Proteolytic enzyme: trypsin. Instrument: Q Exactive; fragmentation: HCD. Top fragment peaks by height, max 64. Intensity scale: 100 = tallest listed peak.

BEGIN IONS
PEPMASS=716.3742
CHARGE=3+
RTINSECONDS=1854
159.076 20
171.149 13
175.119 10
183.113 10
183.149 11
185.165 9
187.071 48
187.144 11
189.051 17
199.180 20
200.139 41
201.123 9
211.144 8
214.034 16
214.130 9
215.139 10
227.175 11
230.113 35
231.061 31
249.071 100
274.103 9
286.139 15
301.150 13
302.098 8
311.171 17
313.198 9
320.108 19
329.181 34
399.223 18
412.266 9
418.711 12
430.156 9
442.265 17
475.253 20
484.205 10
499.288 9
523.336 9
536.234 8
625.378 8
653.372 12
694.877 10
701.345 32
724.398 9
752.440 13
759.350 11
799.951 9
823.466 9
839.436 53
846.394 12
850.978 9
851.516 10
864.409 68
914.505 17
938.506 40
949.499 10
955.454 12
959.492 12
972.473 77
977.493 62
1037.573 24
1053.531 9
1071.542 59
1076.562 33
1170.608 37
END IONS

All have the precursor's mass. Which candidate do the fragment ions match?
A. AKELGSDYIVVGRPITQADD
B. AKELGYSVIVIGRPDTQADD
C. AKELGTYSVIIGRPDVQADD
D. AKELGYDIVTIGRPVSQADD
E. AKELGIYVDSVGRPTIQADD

Result: A, AKELGSDYIVVGRPITQADD. Matched fragment ions of the b and y series: 17 for A, 8 for B, 9 for C, 7 for D and 12 for E.

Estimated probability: 0.99
Peak annotations:
* 249.071 = y2
* 320.108 = y3
* 759.350 = y7
* 972.473 = y9
* 1071.542 = y10
* 1170.608 = y11
* 200.139 = b2
* 329.181 = b3
* 442.265 = b4
* 499.288 = b5
* 701.345 = b7
* 864.409 = b8
* 977.493 = b9
* 1076.562 = b10
* 694.877 = b13^2
* 799.951 = b15^2
* 914.505 = b17^2
* 231.061 = y2-H2O
* 302.098 = y3-H2O
* 430.156 = y4-H2O
* 955.454 = y9-NH3
* 1053.531 = y10-H2O
* 183.113 = b2-NH3
* 311.171 = b3-H2O
* 846.394 = b8-H2O
* 949.499 = a9
* 159.076 = int. AD-CO
* 183.149 = int. PI-CO
* 187.071 = int. AD
* 187.144 = int. IT-CO
* 211.144 = int. PI
* 214.130 = int. GR
* 215.139 = int. IT
* 230.113 = int. TQ
* 301.150 = int. TQA
* 313.198 = int. VGR
* 412.266 = int. VVGR